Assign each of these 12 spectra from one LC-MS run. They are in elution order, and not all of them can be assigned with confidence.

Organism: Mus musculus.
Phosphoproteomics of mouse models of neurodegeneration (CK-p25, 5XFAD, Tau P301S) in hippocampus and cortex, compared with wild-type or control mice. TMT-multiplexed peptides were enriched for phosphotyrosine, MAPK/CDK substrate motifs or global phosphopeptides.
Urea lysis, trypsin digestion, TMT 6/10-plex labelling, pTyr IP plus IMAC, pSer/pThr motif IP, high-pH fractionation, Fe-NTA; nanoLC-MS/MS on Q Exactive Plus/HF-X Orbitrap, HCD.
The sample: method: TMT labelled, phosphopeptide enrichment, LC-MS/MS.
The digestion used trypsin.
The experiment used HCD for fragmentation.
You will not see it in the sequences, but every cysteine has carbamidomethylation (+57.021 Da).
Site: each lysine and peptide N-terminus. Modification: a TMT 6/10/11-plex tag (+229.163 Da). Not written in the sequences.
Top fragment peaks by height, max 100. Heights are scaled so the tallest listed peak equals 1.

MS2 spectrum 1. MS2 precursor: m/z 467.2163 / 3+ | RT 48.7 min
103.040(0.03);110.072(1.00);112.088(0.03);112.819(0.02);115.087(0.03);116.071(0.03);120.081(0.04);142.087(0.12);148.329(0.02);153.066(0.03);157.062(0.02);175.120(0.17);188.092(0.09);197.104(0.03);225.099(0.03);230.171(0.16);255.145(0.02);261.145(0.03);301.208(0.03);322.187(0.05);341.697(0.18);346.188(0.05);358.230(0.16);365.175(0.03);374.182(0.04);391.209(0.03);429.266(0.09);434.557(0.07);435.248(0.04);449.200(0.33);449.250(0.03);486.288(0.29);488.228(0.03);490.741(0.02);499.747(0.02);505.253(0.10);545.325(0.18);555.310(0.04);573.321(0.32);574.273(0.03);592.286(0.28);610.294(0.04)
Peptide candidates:
1) QAGSHSNS[Phospho]FR (98%)
Fragment annotation:
mz,ion
110.07,imm(H)
112.09,imm(R-NH3)
120.08,imm(F)
175.12,y1
197.10,internal-SH-CO
225.10,internal-SH
230.17,whole tag
322.19,y2
358.23,b1
365.18,y6-H3PO4^2
391.21,y3-H3PO4
429.27,b2
434.56,prec-H3PO4^3
486.29,b3
490.74,b8-H3PO4^2
505.25,y4-H3PO4
545.33,a4
555.31,b4-H2O
573.32,b4
592.29,y5-H3PO4

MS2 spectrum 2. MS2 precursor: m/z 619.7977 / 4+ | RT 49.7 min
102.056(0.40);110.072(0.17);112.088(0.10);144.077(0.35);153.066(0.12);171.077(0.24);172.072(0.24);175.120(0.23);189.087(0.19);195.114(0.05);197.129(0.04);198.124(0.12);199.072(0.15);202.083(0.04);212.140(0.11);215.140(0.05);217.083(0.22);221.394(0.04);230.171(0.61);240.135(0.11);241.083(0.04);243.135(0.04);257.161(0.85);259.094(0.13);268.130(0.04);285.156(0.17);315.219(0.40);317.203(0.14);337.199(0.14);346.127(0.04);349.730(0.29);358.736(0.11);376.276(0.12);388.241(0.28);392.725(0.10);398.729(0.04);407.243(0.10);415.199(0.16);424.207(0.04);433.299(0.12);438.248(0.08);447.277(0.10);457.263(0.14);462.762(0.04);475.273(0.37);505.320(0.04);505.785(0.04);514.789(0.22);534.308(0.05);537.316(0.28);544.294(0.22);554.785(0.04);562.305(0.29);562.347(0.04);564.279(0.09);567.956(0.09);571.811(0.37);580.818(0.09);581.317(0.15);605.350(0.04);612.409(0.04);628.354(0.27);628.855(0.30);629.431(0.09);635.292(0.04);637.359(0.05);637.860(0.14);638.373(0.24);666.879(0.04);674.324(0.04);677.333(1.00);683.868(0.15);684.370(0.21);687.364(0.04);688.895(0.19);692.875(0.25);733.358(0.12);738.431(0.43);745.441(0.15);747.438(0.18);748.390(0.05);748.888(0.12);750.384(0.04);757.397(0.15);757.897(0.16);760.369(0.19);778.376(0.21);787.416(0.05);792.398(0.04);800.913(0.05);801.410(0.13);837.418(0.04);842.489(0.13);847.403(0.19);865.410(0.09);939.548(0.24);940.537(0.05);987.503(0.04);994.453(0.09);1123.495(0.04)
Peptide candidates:
1) SASSDTSEELNSQDS[Phospho]PKR (95%)
Fragment annotation:
mz,ion
102.06,imm(E)
112.09,imm(R-NH3)
175.12,y1
230.17,whole tag
315.22,y3^2
317.20,b1
346.13,internal-SEE
349.73,y4-H3PO4^2
388.24,b2
407.24,y5-H3PO4^2
447.28,a3
457.26,b3-H2O
475.27,b3
514.79,y7-H3PO4^2
534.31,a4
544.29,b4-H2O
562.31,b4
571.81,y8-H3PO4^2
612.41,y3-NH3
628.35,y9-H3PO4^2
628.86,y9-H3PO4^2 M+1
629.43,y3
677.33,b5
692.88,y10-H3PO4^2
750.38,a6
757.40,y11-H3PO4^2
757.90,y11-H3PO4^2 M+1
760.37,b6-H2O
778.38,b6
800.91,y12-H3PO4^2
837.42,a7
847.40,b7-H2O
865.41,b7
994.45,b8
1123.50,b9

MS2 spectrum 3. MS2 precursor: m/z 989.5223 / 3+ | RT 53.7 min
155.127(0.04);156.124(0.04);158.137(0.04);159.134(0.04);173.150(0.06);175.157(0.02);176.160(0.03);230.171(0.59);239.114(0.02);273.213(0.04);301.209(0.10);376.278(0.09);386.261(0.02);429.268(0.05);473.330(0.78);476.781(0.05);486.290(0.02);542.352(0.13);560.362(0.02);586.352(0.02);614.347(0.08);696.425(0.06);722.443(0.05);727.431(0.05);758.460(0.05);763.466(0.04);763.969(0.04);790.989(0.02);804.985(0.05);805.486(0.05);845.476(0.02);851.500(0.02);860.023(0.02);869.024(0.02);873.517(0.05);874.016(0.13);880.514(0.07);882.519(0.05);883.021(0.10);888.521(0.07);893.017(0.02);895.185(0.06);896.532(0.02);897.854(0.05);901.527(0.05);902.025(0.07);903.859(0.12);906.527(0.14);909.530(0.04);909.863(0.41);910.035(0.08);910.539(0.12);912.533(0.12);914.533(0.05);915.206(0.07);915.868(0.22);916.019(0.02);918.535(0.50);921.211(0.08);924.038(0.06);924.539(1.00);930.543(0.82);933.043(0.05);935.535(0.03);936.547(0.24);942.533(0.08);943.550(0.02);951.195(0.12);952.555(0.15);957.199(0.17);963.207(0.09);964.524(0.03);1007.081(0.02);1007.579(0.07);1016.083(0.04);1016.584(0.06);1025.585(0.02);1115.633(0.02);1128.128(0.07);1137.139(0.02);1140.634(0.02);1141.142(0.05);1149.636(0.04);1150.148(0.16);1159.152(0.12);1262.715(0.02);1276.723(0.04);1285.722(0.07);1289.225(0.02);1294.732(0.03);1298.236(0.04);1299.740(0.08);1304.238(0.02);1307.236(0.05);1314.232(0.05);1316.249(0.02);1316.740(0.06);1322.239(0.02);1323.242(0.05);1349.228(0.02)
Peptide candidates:
1) AQGQIRS[Phospho]PTKTHTPS[Phospho]PTSPK (70%)
2) AQGQIRS[Phospho]PTKTHTPSPTS[Phospho]PK (15%)
Fragment annotation for the first candidate:
mz,ion
230.17,whole tag
273.21,a1
301.21,b1
376.28,y1
429.27,b2
473.33,y2
476.78,b7-H3PO4^2
486.29,b3
542.35,y3-H2O
560.36,y3
586.35,a4
614.35,b4
727.43,b5
758.46,y5
804.99,b11-H3PO4^2
805.49,b11-H3PO4^2 M+1
873.52,b12-H3PO4^2
910.04,y13-H3PO4^2
910.54,y13-H3PO4^2 M+1
924.04,b13-H3PO4^2
924.54,y7-H3PO4
952.56,b7-H3PO4
964.52,b13-NH3^2
1025.59,y8-H3PO4
1128.13,y16-H3PO4^2

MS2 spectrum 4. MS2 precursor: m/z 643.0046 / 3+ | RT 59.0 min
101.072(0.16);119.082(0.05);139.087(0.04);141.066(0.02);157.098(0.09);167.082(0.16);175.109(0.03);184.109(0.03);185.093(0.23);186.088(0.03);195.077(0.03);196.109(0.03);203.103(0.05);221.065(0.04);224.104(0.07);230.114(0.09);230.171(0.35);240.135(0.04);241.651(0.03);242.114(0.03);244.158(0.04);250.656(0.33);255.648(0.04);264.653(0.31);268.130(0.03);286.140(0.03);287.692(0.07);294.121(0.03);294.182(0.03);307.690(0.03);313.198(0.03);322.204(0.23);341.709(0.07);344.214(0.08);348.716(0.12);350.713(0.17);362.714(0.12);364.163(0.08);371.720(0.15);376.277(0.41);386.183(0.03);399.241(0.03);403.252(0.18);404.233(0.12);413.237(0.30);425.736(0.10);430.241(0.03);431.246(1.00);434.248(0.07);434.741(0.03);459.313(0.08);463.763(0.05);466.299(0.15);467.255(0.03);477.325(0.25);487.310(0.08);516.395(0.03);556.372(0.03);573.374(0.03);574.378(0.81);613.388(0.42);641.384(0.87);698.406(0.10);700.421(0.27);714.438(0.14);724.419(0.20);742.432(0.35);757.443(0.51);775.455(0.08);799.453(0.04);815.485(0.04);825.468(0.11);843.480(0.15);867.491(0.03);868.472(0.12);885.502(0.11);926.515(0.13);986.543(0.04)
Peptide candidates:
1) GGSPLTTTQGGS[Phospho]PTK (99%)
Fragment annotation:
mz,ion
101.07,imm(Q)
157.10,internal-SP-CO
167.08,internal-SP-H2O
175.11,internal-TT-CO
185.09,internal-SP
186.09,internal-QG
203.10,internal-TT
224.10,internal-GSP-H2O
230.11,internal-TQ
230.17,whole tag
242.11,internal-GSP
287.69,y3^2
322.20,y4-H3PO4^2
344.21,b2
350.71,y5-H3PO4^2
376.28,y1
403.25,a3
413.24,b3-H2O
431.25,b3
459.31,y2-H2O
477.33,y2
556.37,y3-H2O
574.38,y3
613.39,a5
641.38,b5
700.42,y5-H3PO4
714.44,a6
724.42,b6-H2O
742.43,b6
757.44,y6-H3PO4
815.49,a7
825.47,b7-H2O
843.48,b7
885.50,y7-H3PO4
926.52,b8-H2O
986.54,y8-H3PO4

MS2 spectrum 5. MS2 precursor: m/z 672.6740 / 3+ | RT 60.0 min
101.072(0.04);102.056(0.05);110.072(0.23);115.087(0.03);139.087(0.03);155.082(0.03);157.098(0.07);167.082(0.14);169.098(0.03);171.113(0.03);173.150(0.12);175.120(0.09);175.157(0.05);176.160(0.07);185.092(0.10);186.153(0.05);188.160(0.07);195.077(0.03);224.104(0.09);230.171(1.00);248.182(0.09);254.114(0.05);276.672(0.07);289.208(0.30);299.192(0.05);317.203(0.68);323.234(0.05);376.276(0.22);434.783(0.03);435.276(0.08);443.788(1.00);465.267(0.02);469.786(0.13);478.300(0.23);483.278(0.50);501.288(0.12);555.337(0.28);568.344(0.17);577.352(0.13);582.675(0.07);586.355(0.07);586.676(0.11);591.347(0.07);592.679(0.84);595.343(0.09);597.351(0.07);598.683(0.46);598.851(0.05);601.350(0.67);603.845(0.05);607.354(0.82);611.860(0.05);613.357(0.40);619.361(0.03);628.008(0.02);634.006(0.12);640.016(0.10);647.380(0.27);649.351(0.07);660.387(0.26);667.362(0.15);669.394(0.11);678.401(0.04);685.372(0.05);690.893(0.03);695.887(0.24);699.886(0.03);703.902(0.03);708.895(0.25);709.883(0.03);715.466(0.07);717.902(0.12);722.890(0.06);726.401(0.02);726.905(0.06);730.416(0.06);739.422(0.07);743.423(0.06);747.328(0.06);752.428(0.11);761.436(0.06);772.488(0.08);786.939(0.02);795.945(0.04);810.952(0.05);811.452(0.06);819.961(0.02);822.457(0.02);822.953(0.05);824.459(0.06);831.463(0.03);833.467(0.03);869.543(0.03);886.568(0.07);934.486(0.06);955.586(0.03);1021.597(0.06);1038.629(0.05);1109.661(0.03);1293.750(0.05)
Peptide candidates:
1) SPS[Phospho]PSPTS[Phospho]PGSLRK (65%)
2) SPSPS[Phospho]PTS[Phospho]PGSLRK (25%)
Fragment annotation for the first candidate:
mz,ion
230.17,whole tag
289.21,a1
317.20,b1
323.23,y3^2
376.28,y1
434.78,y6-H2O^2
435.28,y6-NH3^2
443.79,y6^2
478.30,y7-H3PO4^2
483.28,b3-H3PO4
577.35,y9-H3PO4^2
640.02,prec-H3PO4^3
667.36,b5-H3PO4
669.39,y11-H3PO4^2
715.47,y4-NH3
747.33,b5-H2O
772.49,y5-NH3
869.54,y6-NH3
886.57,y6
955.59,y7-H3PO4

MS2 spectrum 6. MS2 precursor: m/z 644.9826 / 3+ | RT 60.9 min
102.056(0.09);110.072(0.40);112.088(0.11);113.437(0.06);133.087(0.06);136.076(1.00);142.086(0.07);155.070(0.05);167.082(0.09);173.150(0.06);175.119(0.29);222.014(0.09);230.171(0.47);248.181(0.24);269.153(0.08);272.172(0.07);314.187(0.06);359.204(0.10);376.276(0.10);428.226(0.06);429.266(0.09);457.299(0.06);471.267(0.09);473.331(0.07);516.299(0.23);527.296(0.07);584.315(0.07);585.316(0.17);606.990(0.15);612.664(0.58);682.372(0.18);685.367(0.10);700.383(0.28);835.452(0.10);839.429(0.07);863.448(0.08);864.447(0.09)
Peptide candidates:
1) AQSPSYVTSTGVS[Phospho]PSR (95%)
2) AQSPSYVTSTGVSPS[Phospho]R (5%)
Fragment annotation for the first candidate:
mz,ion
112.09,imm(R-NH3)
136.08,imm(Y)
175.12,y1
230.17,whole tag
359.20,y3
428.23,y4-H3PO4
429.27,b2
516.30,b3
527.30,y5-H3PO4
584.32,y6-H3PO4
682.37,b5-H2O
685.37,y7-H3PO4
700.38,b5
835.45,a6
863.45,b6

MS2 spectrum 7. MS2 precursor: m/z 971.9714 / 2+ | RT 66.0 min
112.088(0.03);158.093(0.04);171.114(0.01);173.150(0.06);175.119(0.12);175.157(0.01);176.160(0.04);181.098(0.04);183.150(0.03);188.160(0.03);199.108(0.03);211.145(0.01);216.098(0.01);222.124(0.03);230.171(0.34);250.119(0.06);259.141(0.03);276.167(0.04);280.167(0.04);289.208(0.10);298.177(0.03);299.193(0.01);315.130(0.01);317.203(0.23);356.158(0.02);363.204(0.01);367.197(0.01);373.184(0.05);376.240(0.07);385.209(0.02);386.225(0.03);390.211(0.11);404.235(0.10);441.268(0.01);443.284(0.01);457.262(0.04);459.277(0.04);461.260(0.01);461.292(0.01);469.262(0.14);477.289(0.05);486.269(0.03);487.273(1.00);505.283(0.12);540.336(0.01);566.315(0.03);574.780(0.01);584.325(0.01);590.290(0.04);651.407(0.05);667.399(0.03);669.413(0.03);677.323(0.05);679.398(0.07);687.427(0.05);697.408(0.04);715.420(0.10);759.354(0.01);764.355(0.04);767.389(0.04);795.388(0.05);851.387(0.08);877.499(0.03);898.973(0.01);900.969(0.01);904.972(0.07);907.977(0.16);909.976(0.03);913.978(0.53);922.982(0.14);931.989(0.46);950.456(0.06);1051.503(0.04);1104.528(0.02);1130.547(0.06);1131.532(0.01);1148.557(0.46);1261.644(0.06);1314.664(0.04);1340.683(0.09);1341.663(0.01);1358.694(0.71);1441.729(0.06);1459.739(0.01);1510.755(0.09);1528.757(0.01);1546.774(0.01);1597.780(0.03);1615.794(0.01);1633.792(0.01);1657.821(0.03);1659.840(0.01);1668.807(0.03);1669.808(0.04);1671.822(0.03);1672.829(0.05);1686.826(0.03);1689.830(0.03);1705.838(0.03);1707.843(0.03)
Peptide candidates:
1) SST[Phospho]PLPTVSSSAENTR (98%)
Fragment annotation:
mz,ion
112.09,imm(R-NH3)
158.09,y1-NH3
171.11,internal-PT-CO
175.12,y1
181.10,internal-PT-H2O
183.15,internal-PL-CO
199.11,internal-PT
211.15,internal-PL
216.10,internal-NT
230.17,whole tag
259.14,y2-NH3
276.17,y2
280.17,internal-PTV-H2O
289.21,a1
298.18,internal-PTV
315.13,internal-AEN
317.20,b1
373.18,y3-NH3
376.24,a2
385.21,internal-PTVS
386.23,b2-H2O
390.21,y3
404.24,b2
487.27,b3-H3PO4
574.78,y11^2
584.33,b4-H3PO4
590.29,y5
677.32,y6
697.41,b5-H3PO4
764.36,y7
767.39,a5
795.39,b5
851.39,y8
922.98,prec-H3PO4^2
950.46,y9
1051.50,y10
1130.55,y11-H2O
1131.53,y11-NH3
1148.56,y11
1261.64,y12
1340.68,y13-H2O
1341.66,y13-NH3
1358.69,y13
1441.73,y14-H3PO4
1528.76,y15-H3PO4

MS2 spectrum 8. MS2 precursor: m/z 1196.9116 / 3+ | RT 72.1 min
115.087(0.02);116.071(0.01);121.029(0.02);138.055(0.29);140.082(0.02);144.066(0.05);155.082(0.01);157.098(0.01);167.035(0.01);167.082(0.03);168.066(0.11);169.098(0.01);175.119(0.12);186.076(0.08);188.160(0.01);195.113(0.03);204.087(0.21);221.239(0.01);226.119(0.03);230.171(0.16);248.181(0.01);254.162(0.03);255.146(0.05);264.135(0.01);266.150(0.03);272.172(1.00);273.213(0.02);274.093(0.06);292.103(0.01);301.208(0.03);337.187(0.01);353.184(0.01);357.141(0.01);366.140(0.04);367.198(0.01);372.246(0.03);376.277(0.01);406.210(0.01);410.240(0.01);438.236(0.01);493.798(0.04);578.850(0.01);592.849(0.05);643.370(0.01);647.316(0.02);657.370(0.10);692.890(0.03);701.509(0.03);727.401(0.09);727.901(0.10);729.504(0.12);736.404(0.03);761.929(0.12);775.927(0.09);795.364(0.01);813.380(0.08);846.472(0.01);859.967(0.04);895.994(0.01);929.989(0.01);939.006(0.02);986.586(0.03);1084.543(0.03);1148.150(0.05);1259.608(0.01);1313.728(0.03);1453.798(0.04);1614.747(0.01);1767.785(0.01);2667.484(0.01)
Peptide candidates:
1) AAKPCPTEAS[Phospho]PPAASPSGDSSPPATAPYDPR (99%)
Fragment annotation:
mz,ion
169.10,internal-PA
175.12,y1
195.11,internal-PP
230.17,whole tag
254.16,y2-H2O
255.15,y2-NH3
266.15,internal-PPA
272.17,y2
273.21,a1
301.21,b1
337.19,internal-PPAA
353.18,internal-SPPA
357.14,internal-PSGD
367.20,internal-PPAT
372.25,b2
438.24,internal-PPATA
493.80,b5^2
592.85,b7^2
647.32,y5
657.37,b8^2
692.89,b9^2
701.51,a3
727.40,b10-H3PO4^2
727.90,b10-H3PO4^2 M+1
729.50,b3
775.93,b11-H3PO4^2
859.97,b13-H3PO4^2
939.01,b15-H3PO4^2
986.59,b5
1084.54,y10
1313.73,b8
1453.80,b10-H3PO4
1614.75,y16

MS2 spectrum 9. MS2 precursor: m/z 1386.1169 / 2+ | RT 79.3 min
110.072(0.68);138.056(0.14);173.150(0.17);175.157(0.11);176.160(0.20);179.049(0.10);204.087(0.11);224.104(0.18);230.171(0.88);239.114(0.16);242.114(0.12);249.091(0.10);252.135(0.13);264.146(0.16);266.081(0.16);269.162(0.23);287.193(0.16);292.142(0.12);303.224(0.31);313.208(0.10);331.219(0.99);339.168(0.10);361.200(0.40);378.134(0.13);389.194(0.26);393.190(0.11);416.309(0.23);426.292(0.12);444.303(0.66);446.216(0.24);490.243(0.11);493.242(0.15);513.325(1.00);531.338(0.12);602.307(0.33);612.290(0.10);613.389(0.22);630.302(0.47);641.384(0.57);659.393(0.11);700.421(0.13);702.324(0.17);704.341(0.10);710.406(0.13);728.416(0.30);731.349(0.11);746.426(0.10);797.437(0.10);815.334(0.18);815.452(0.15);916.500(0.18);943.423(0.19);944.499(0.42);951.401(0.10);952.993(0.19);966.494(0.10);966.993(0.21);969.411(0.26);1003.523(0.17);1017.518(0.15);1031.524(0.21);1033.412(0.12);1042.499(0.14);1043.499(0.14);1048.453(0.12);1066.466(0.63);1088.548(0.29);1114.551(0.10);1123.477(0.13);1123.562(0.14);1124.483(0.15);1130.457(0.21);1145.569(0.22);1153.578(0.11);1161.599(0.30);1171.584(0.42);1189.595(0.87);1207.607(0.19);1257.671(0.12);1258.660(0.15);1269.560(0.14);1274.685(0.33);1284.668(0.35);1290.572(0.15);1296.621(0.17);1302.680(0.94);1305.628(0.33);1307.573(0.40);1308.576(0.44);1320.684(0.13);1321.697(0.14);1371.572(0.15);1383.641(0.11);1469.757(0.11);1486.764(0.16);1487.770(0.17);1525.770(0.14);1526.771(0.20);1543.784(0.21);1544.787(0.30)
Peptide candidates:
1) TLSQSS[Phospho]ESGTLPSGPPGHTM[Oxidation]EVSC (60%)
2) TLSQSSES[Phospho]GTLPSGPPGHTM[Oxidation]EVSC (20%)
3) TLSQSSESGTLPS[Phospho]GPPGHTM[Oxidation]EVSC (15%)
Fragment annotation for the first candidate:
mz,ion
110.07,imm(H)
179.05,y1
224.10,internal-PSG-H2O
230.17,whole tag
242.11,internal-PSG
252.14,internal-GPP
266.08,y2
292.14,internal-PGH
303.22,a1
331.22,b1
339.17,internal-PSGP
378.13,internal-TM[Oxidation]E
389.19,internal-PPGH
393.19,internal-PGHT
416.31,a2
426.29,b2-H2O
444.30,b2
490.24,internal-PPGHT
493.24,internal-PSGPPG
513.33,b3-H2O
531.34,b3
641.38,b4-H2O
659.39,b4
728.42,b5-H2O
746.43,b5
815.33,y7-CH4SO
815.45,b6-H3PO4
944.50,b7-H3PO4
966.49,b18-H3PO4^2
966.99,b18-H3PO4^2 M+1
969.41,y9-CH4SO
1031.52,b8-H3PO4
1033.41,y9
1066.47,y10-CH4SO
1088.55,b9-H3PO4
1130.46,y10
1189.60,b10-H3PO4
1269.56,b10-H2O
1302.68,b11-H3PO4
1307.57,y13-CH4SO
1308.58,y13-CH4SO M+1
1371.57,y13
1486.76,b13-H3PO4
1487.77,b13-H3PO4 M+1
1543.78,b14-H3PO4
1544.79,b14-H3PO4 M+1

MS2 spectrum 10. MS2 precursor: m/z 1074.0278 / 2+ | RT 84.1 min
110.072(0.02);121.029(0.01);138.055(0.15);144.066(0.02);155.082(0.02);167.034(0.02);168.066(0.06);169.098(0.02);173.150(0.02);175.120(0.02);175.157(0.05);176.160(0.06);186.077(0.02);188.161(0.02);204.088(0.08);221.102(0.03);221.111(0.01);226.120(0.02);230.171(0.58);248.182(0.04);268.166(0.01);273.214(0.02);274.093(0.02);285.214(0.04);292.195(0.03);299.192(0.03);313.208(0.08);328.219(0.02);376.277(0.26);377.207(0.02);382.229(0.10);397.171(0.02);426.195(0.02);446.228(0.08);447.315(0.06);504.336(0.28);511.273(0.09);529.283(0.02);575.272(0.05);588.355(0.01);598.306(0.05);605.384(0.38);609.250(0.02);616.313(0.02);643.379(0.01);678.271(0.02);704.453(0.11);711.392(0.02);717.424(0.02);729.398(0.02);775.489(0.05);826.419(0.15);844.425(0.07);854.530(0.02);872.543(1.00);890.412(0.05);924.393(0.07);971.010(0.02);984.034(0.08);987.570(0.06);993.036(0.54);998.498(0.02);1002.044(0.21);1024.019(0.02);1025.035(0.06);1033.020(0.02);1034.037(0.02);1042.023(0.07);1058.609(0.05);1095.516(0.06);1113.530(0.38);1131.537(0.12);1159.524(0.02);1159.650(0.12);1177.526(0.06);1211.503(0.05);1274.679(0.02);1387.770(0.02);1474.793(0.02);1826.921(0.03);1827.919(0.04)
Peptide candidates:
1) M[Oxidation]S[Phospho]ESLDTADPAVTGAK (98%)
Fragment annotation:
mz,ion
169.10,internal-PA
230.17,whole tag
268.17,internal-PAV
376.28,y1
377.21,b1
446.23,b2-H3PO4
447.32,y2
504.34,y3
575.27,b3-H3PO4
588.36,y4-NH3
605.38,y4
609.25,b3-CH4SO
704.45,y5
775.49,y6
854.53,y7-H2O
872.54,y7
890.41,b6-H3PO4
924.39,b6-CH4SO
987.57,y8
1025.04,prec-H3PO4^2
1042.02,prec-CH4SO^2
1058.61,y9
1159.65,y10
1177.53,b9-H3PO4
1211.50,b9-CH4SO
1274.68,y11
1387.77,y12
1474.79,y13

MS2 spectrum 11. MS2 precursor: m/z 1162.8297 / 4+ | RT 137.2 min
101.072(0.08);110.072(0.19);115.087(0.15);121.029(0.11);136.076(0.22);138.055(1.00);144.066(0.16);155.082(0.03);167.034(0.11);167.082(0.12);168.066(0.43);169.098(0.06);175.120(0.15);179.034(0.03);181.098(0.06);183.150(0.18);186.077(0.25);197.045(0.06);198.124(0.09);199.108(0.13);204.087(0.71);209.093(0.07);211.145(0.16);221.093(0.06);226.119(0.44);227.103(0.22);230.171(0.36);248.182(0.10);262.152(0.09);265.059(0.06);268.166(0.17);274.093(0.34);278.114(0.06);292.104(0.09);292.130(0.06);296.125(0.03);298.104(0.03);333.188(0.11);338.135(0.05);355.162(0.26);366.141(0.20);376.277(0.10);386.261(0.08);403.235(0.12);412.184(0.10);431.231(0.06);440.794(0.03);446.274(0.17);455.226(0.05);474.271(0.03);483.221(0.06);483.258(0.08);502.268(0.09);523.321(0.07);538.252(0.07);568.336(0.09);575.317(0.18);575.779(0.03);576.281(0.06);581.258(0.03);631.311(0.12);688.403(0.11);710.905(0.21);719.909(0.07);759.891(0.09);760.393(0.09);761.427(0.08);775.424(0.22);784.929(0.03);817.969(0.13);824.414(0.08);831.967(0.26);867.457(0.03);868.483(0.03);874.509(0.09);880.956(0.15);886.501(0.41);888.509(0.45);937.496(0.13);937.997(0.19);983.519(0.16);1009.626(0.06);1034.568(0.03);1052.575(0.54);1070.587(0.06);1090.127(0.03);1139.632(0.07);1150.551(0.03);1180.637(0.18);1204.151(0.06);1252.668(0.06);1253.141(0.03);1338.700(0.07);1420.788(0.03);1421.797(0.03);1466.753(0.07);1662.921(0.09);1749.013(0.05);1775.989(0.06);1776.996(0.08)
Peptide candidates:
1) GVHKEGS[Phospho]LGDELLPLGYAEPEPQEGASAGAPS[Phospho]PTLELASR (99%)
Fragment annotation:
mz,ion
101.07,imm(Q)
110.07,imm(H)
136.08,imm(Y)
175.12,y1
226.12,internal-GAP
230.17,whole tag
262.15,y2
268.17,internal-PLG
292.13,internal-GYA
333.19,y3
355.16,internal-EPQ
386.26,b2
412.18,internal-PQEG
431.23,internal-PLGY
440.79,b4^2
446.27,y4
483.22,internal-PQEGA
502.27,internal-PLGYA
523.32,b3
568.34,b7-H3PO4^2
575.32,y5
575.78,y10^2
581.26,internal-PEPQE
631.31,internal-PLGYAE
688.40,y6
710.91,b10-H3PO4^2
759.89,b10^2
760.39,b10^2 M+1
775.42,b11-H3PO4^2
824.41,b11^2
831.97,b12-H3PO4^2
868.48,y8-H2O
880.96,b12^2
886.50,y8
888.51,b13-H3PO4^2
937.50,b13^2
938.00,b13^2 M+1
1009.63,b5
1052.58,y10-H3PO4
1150.55,y10
1180.64,y12-H3PO4
1338.70,y14-H3PO4
1420.79,b10-H3PO4
1421.80,b10-H3PO4 M+1
1466.75,y16-H3PO4
1662.92,b12-H3PO4

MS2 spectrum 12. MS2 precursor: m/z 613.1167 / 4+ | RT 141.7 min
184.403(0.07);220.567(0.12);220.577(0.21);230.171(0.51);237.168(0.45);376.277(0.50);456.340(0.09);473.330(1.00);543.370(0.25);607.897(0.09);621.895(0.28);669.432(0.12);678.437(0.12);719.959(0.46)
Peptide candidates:
1) LLSPGTSKIT[Phospho]PTELPK (75%)
2) LLSPGTSKITPT[Phospho]ELPK (10%)
Fragment annotation for the first candidate:
mz,ion
230.17,whole tag
237.17,y2^2
376.28,y1
456.34,b2
473.33,y2
543.37,b3
621.90,b8^2
669.43,b9-H2O^2
678.44,b9^2
719.96,b10-H3PO4^2